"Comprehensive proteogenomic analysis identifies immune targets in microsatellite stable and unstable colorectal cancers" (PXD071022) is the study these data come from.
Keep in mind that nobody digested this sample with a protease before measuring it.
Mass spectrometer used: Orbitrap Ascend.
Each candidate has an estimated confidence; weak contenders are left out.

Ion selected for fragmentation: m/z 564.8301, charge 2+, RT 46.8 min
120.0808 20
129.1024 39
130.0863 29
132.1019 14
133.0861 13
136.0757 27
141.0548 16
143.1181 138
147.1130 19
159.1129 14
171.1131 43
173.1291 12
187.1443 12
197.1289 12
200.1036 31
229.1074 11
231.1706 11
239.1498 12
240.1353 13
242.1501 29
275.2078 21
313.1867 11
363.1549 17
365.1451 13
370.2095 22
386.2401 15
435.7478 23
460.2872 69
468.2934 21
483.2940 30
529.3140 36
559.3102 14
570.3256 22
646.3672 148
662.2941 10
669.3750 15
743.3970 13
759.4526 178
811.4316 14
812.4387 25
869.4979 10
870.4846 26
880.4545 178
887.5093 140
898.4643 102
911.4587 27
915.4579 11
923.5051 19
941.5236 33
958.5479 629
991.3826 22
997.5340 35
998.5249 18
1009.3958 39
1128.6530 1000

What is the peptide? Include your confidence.
AVAQLWGQKK
Assignment confidence: confident, 99%
Lower-ranked matches: none found

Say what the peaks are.
129.1024 is y1-H2O, 130.0863 is y1-NH3, 143.1181 is a2, 147.1130 is y1, 171.1131 is b2, 200.1036 is internal AQ, 242.1501 is b3, 275.2078 is y2, 313.1867 is internal AQL, 370.2095 is b4, 386.2401 is y3-NH3, 435.7478 is y7-NH3²⁺, 460.2872 is y4, 483.2940 is b5, 529.3140 is y9²⁺, 646.3672 is y5, 669.3750 is b6, 759.4526 is y6, 870.4846 is y7-NH3, 887.5093 is y7, 941.5236 is y8-NH3, 958.5479 is y8, 1128.6530 is parent

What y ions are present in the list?
y1, y2, y4, y5, y6, y7, y8 and y9.